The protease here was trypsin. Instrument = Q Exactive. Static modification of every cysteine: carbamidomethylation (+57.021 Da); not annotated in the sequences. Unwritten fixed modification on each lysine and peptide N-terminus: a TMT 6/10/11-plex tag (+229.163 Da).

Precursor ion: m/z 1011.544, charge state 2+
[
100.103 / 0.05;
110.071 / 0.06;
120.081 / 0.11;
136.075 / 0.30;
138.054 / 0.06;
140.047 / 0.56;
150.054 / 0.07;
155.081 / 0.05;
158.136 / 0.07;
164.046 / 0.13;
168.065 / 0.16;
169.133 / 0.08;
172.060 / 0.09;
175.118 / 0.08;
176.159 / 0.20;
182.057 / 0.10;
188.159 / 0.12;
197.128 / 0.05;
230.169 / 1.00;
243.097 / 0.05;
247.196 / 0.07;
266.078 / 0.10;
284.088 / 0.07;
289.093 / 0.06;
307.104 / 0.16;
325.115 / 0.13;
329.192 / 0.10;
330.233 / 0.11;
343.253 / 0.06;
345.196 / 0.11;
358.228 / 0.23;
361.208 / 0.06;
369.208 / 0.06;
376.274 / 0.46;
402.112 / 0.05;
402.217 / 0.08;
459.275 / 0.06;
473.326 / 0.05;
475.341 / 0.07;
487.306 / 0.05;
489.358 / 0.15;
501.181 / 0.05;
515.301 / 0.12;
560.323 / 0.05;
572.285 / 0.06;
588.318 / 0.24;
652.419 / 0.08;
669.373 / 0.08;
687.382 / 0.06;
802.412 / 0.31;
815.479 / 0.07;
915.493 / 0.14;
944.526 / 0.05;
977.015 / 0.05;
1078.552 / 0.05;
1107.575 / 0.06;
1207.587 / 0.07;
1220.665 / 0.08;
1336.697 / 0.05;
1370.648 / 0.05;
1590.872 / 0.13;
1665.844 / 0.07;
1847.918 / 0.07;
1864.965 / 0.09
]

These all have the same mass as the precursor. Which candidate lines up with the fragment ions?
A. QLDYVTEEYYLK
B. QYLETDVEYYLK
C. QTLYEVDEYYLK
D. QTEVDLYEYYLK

D fits best. Per candidate, the matched b and y ions number 9 for A, 9 for B, 10 for C and 16 for D.

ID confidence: 0.99
Peaks accounted for:
376.27: y1
489.36: y2
652.42: y3
815.48: y4
944.53: y5
1107.58: y6
1220.67: y7
358.23: b1
459.28: b2
588.32: b3
687.38: b4
802.41: b5
915.49: b6
1078.55: b7
1207.59: b8
1370.65: b9
669.37: b4-H2O
330.23: a1
560.32: a3
136.08: Imm-Y
230.17: whole tag